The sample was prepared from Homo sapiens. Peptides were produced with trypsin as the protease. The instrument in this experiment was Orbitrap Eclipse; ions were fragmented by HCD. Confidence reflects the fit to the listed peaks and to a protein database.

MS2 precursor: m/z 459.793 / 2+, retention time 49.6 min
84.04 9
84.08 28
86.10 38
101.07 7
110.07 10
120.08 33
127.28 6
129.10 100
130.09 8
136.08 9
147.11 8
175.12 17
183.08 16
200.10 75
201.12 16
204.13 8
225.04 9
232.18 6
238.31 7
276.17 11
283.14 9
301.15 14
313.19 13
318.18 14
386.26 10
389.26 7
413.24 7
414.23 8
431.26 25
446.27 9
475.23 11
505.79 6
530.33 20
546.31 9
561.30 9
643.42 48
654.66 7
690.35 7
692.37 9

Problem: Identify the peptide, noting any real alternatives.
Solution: FKIVVQGK
ID confidence: near certain, 99%
Next best: -

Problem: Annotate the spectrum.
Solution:
y1-H2O	129.10
y6	643.42
Imm-L/I	86.10
Imm-F	120.08
Imm-K-NH3	84.08
y4	431.26
y5	530.33
b2	276.17
y7^2+	386.26
Imm-Q-NH3	84.04
y2	204.13
y4-NH3	414.23
y1-NH3	130.09
y1	147.11
b3	389.26
Imm-Q	101.07

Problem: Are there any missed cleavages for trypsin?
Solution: 1, namely after K2.

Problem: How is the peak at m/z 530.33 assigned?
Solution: The ion observed at m/z 530.33 is y5. It represents the last 5 residues (VVQGK), charge 1+.